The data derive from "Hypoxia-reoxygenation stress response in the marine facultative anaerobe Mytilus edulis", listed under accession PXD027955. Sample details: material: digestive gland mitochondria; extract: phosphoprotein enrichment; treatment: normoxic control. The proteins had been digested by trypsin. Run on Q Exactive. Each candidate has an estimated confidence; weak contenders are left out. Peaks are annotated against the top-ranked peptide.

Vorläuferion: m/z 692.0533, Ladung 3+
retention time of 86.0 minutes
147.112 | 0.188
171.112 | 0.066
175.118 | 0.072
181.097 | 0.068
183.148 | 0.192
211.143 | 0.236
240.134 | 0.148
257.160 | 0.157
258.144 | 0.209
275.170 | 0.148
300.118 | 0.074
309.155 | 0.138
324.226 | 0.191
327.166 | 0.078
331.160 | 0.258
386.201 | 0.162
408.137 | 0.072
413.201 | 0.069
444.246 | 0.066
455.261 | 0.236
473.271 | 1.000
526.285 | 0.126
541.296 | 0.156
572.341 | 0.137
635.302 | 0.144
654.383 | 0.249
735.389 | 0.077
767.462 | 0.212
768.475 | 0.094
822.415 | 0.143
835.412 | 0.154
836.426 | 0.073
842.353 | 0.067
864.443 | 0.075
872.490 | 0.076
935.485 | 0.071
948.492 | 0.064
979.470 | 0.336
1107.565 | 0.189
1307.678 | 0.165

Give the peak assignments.
147.112  y1
275.170  y2
473.271  y4
572.341  y5
864.443  y7
979.470  y8
1107.565  y9
1307.678  y11
872.490  y15++
331.160  b3
541.296  b5
654.383  b6
767.462  b7
257.160  y2-H2O
258.144  y2-NH3
455.261  y4-H2O
183.148  int PI-CO
211.143  int PI
300.118  int SDP
309.155  int PTQ-H2O
324.226  int PIL
327.166  int PTQ
408.137  int DEY
413.201  int SDPI
444.246  int SLKD

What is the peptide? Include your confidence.
KSDPILISLKDEYVPTQK
Confidence: 99%

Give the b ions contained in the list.
b3, b5, b6 and b7.

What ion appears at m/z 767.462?
m/z 767.462 = b7; the first 7 residues (KSDPILI), charge 1+.